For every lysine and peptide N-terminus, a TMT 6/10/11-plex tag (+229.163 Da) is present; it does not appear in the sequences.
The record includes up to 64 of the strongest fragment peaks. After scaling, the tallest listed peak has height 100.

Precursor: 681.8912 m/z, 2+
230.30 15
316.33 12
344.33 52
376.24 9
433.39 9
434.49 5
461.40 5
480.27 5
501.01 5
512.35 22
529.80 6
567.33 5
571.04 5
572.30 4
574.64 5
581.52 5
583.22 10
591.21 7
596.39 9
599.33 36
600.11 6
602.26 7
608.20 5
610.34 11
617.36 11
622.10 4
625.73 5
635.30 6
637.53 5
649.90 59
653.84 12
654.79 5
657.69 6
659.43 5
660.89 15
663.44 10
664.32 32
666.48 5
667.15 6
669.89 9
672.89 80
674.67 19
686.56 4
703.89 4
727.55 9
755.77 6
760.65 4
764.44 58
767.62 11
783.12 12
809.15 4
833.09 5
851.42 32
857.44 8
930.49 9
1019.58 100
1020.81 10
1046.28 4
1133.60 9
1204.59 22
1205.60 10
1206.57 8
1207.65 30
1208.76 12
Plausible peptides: {"NPASPAYGK": "99%"}
Mods: only the fixed ones | Formula: C56[13C]8H101N13[15N]2O17 | Precursor mass error: -2.2 ppm | Matched intensity: 46% | Bond coverage: 6 of 8 | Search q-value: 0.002 | Precursor neutral mass: 1361.768 Da | Order not fixed by the main ion series: P2-A3, P5-A6
Peak labels:
- 316.33: a1
- 344.33: b1
- 376.24: y1
- 433.39: y2
- 512.35: b3
- 596.39: y3
- 599.33: b4
- 672.89: precursor-H2O++
- 764.44: y5
- 851.42: y6
- 930.49: b7
- 1019.58: y8

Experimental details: Digest: trypsin. Spectra were acquired by CID fragmentation; the instrument was Orbitrap Fusion Lumos. The fragment scans are low resolution (about ±0.5 m/z).